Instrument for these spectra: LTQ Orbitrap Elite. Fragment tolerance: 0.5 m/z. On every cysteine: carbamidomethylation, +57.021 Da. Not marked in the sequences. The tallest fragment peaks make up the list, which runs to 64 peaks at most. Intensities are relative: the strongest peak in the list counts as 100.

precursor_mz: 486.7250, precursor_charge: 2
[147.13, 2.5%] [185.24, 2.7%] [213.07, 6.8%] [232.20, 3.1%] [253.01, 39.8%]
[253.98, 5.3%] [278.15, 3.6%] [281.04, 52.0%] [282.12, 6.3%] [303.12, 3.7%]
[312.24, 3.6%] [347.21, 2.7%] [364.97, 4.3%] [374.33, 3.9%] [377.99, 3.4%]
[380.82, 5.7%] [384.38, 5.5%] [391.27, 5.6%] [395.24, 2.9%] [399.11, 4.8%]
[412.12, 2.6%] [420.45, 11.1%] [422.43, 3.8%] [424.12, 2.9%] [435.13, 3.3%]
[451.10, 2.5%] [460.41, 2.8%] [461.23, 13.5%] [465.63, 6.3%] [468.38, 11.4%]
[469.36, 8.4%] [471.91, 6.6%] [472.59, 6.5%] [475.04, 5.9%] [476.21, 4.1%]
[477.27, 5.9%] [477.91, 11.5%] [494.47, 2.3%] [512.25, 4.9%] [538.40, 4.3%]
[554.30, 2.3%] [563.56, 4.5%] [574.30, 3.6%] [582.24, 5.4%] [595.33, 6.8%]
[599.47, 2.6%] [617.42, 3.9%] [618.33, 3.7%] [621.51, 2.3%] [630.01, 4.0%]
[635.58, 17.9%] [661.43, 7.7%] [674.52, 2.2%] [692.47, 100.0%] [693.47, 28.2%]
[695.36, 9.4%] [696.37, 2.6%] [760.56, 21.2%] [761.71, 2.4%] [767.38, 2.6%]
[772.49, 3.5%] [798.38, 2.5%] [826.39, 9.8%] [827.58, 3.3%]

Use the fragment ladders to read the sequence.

The 2+ precursor ion, m/z 486.7250, has neutral mass 971.435 Da.

y ions, from the C-terminus, starting at water plus a proton (19.018):
y1 147.13: +128.11 = K/Q
y2 278.15: +131.02 = M
y3 391.27: +113.12 = L/I
y4 538.40: +147.13 = F
y5 595.33: +56.93 = G
y6 692.47: +97.14 = P
Gap between the last y ion and the whole peptide (MH+): 279.97 = an unread stretch

b series, N-terminal end first, starting from the mass of a proton (1.007):
b ion 281.04: +280.03 = an unread stretch
b ion 435.13: +154.09 = a gap (could be G + P, in either order)
b ion 582.24: +147.11 = F
b ion 695.36: +113.12 = L/I
b ion 826.39: +131.03 = M
Delta (MH+ - H2O - last b): 128.04 = K/Q

Sequence with mass gaps: <gap 280.03>PGFLM(K/Q). Each L may be isoleucine.

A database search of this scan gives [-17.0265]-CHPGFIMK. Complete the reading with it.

[-17.0265]-C[+57.0215]H accounts for the 280.03 gap (calc. 280.063).
Total: 971.436 Da calculated, 971.435 Da from the precursor.

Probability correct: 99%
Marked peaks: {"147.13": "y1", "253.01": "a2", "278.15": "y2", "281.04": "b2", "391.27": "y3", "435.13": "b4", "477.91": "precursor-H2O++", "538.40": "y4", "554.30": "a5", "582.24": "b5", "595.33": "y5", "692.47": "y6", "693.47": "y6 13C", "695.36": "b6", "696.37": "b6 13C", "798.38": "a7", "826.39": "b7", "827.58": "b7 13C"}